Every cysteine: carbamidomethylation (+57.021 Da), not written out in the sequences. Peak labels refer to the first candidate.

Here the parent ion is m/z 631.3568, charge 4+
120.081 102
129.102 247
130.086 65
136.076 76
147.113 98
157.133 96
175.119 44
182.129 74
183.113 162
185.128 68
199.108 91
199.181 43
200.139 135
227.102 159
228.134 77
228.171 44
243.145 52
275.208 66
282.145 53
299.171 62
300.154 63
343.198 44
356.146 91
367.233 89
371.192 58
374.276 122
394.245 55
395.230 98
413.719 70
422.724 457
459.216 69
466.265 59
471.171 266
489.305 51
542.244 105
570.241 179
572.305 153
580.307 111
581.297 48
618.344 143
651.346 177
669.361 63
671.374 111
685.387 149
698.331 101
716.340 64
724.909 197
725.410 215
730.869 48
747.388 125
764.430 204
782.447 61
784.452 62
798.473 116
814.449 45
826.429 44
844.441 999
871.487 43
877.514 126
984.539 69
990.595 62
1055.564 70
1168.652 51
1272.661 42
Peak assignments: [(129.102, "y1-H2O"), (130.086, "y1-NH3"), (147.113, "y1"), (157.133, "int(AL-CO)"), (185.128, "int(AL)"), (199.108, "int(PE-CO)"), (200.139, "a2"), (227.102, "int(PE)"), (228.134, "b2"), (228.171, "int(VK)"), (243.145, "int(NK)"), (275.208, "y2"), (282.145, "b3-NH3"), (299.171, "b3"), (300.154, "int(LAD)"), (343.198, "int(DVK)"), (356.146, "int(PEE)"), (371.192, "int(ALAD)"), (374.276, "y3"), (394.245, "b4-H2O"), (395.230, "b4-NH3"), (413.719, "y7-H2O++"), (422.724, "y7++"), (459.216, "int(NKTD)"), (466.265, "b5-NH3"), (471.171, "int(PEED)"), (489.305, "y4"), (570.241, "int(PEEDV)"), (580.307, "b6-H2O"), (581.297, "b6-NH3"), (618.344, "y5"), (651.346, "b7-H2O"), (669.361, "b7"), (698.331, "int(PEEDVK)"), (724.909, "b14-H2O++"), (725.410, "b14-H2O++ M+1"), (747.388, "y6"), (764.430, "b8-H2O"), (782.447, "b8"), (814.449, "y14++"), (826.429, "y7-H2O"), (844.441, "y7"), (877.514, "b9-H2O"), (990.595, "b10-H2O"), (1272.661, "y11")]
What it could be: {"QVALADAILINKTDLVPEEDVKK": "99%"}
Mods: none
Molecular formula: C112H192N28O37
Precursor error: -0.9 ppm
Precursor neutral mass: 2521.398 Da

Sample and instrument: Sample species: Homo sapiens. Protease used: trypsin. Ion dissociation was performed by HCD.